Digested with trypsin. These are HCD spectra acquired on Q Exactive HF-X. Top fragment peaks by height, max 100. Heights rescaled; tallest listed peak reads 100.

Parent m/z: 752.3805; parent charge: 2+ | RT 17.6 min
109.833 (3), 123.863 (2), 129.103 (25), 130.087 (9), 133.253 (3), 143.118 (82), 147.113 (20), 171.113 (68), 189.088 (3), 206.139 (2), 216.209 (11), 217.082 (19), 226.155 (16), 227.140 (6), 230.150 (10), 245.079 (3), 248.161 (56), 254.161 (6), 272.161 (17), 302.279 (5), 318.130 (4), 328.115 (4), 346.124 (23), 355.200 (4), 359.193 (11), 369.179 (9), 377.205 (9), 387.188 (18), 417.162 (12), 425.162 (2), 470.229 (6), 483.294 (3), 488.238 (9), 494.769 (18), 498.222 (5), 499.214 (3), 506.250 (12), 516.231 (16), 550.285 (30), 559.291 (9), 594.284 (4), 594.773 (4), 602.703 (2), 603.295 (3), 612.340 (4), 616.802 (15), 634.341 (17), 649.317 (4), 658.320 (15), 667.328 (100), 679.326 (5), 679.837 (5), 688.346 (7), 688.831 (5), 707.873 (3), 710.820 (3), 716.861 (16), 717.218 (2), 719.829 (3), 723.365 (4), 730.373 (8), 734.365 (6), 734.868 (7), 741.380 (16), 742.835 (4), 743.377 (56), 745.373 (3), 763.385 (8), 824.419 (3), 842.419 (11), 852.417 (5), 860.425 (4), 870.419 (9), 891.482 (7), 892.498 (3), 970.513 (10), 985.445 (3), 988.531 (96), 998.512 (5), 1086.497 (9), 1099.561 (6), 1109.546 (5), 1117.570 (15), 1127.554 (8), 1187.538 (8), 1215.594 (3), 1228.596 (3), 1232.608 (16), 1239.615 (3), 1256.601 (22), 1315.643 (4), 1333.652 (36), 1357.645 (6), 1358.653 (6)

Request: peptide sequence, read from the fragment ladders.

The 2+ precursor at m/z 752.3805 corresponds to a neutral mass of 1502.746 Da.

The y ions, taken from the C-terminus, build up from water plus a proton (19.018):
y1 147.113: +128.095 = K
y2 248.161: +101.048 = T
y3 377.205: +129.044 = E
y4 506.250: +129.045 = E
y5 634.341: +128.091 = K
y6 763.385: +129.044 = E
y7 891.482: +128.097 = K
y8 988.531: +97.049 = P
y9 1117.570: +129.039 = E
y10 1232.608: +115.038 = D
y11 1333.652: +101.044 = T
Last y ion to whole peptide (MH+): 170.10 = maybe A + V, or G + L/I; order not shown

Series: b; read from: N-terminus; start: a proton (1.007):
b2 171.113: +170.106 = maybe A + V, or G + L/I; order not shown
b3 272.161: +101.048 = T
b4 387.188: +115.027 = D
b5 516.231: +129.043 = E
b7 741.380: +225.149 = maybe K + P; order not shown
b8 870.419: +129.039 = E
b9 998.512: +128.093 = K
b10 1127.554: +129.042 = E
b11 1256.601: +129.047 = E
b12 1357.645: +101.044 = T
From the last b ion to the whole peptide (MH+, less water): 128.10 = K

These singly charged ions give only part of the sequence: <170.106>TDEPKEKEETK.

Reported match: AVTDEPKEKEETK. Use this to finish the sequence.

- AV: calculated 170.106, observed 170.106
Total: 1502.746 Da calculated, 1502.746 Da from the precursor.

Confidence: almost certain
Identified fragments: 147.113: y1, 248.161: y2, 377.205: y3, 506.250: y4, 634.341: y5, 763.385: y6, 891.482: y7, 988.531: y8, 494.769: y8²⁺, 1117.570: y9, 559.291: y9²⁺, 1232.608: y10, 616.802: y10²⁺, 1333.652: y11, 667.328: y11²⁺, 716.861: y12²⁺, 171.113: b2, 272.161: b3, 387.188: b4, 516.231: b5, 741.380: b7, 870.419: b8, 998.512: b9, 1127.554: b10, 1256.601: b11, 1357.645: b12, 679.326: b12²⁺, 129.103: y1-H2O, 130.087: y1-NH3, 230.150: y2-H2O, 359.193: y3-H2O, 488.238: y4-H2O, 745.373: y6-H2O, 970.513: y8-H2O, 1099.561: y9-H2O, 550.285: y9-H2O²⁺, 1315.643: y11-H2O, 658.320: y11-H2O²⁺, 369.179: b4-H2O, 498.222: b5-H2O, 723.365: b7-H2O, 852.417: b8-H2O, 1109.546: b10-H2O, 143.118: a2, 743.377: parent-H2O²⁺, 189.088: int TD-CO, 217.082: int TD, 226.155: int PK, 245.079: int DE, 328.115: int TDE-H2O, 346.124: int TDE, 355.200: int EPK, 483.294: int PKEK, 612.340: int PKEKE, 1358.653: b12 M+1